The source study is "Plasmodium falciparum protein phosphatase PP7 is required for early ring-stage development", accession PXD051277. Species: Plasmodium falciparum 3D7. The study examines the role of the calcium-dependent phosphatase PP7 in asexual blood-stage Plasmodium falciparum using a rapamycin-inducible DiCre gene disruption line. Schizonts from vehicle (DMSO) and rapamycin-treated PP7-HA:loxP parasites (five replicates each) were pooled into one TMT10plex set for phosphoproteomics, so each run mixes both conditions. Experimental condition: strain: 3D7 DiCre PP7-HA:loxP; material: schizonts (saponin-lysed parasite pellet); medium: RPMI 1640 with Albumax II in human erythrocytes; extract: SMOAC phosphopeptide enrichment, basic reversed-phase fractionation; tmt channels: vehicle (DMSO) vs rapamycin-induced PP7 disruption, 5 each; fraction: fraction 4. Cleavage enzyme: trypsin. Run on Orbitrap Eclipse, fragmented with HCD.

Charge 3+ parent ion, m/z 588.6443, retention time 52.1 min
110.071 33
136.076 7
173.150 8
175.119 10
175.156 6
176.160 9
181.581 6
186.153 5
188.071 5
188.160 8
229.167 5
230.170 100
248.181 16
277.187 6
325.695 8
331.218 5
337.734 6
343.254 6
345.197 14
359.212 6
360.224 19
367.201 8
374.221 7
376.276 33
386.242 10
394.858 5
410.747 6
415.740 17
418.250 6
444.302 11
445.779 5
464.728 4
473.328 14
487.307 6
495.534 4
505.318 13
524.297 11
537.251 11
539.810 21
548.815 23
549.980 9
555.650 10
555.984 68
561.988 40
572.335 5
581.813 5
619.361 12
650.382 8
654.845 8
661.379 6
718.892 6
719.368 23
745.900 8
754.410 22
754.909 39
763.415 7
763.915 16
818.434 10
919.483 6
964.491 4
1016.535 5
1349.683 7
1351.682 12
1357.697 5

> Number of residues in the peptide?
Residue count: 8.

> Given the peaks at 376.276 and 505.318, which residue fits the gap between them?
A gap of 129.042 fits glutamate (E), residue mass 129.043.

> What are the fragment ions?
mz,ion
376.276,y1 +K[TMT6plex]
505.318,y2 +E
619.361,y3 +N
345.197,b1 +[TMT6plex]-D
487.307,y2-H2O
964.491,y6-H3PO4
661.379,y7-H3PO4^2
386.242,b3-H3PO4^2
524.297,b5-H3PO4^2
555.984,precursor-H3PO4^3
230.170,intact tag

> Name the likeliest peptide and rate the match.
[TMT6plex]-DK[TMT6plex]S[Phospho]FENEK[TMT6plex], 99%

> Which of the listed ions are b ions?
b1.

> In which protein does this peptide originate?
Serine/threonine protein kinase, putative (PF3D7_1450000, Q8IKX5), residues 350 to 357.

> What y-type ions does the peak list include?
y1, y2 and y3.